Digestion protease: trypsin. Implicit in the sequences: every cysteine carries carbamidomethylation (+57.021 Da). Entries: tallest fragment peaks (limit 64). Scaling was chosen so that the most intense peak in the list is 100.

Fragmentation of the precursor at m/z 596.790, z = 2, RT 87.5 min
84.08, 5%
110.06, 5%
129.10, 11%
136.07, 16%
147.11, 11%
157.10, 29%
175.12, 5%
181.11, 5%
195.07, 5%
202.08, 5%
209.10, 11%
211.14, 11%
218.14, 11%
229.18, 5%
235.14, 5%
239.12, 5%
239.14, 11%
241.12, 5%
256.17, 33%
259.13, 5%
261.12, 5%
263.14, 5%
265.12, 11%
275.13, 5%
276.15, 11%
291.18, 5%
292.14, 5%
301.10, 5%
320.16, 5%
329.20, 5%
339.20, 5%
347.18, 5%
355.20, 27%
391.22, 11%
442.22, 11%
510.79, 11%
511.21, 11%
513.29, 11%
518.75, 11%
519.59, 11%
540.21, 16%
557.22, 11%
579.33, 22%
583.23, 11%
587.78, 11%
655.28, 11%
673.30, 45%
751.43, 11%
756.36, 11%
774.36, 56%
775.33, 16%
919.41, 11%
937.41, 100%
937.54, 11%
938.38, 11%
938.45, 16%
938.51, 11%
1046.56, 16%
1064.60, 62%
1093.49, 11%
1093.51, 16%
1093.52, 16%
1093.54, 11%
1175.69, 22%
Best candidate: VGVYTCGTHAK
Conf.: 99%
Modifications: only the fixed ones | Calculated monoisotopic mass: 1191.5706 Da | Bond coverage: 9 of 10 | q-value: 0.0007 | Precursor neutral mass: 1191.565 Da
Fragment assignments: imm K-NH3 (84.08), a2 (129.10), imm Y (136.07), y1 (147.11), b2 (157.10), int. HA-CO (181.11), int. HA (209.10), y2 (218.14), b3 (256.17), int. YT (265.12), int. GVY (320.16), y3 (355.20), y5 (513.29), y9²⁺ (518.75), precursor-H2O²⁺ (587.78), y6-H2O (655.28), y6 (673.30), y7-H2O (756.36), y7 (774.36), y8-H2O (919.41), y8 (937.41), y10 (1093.51)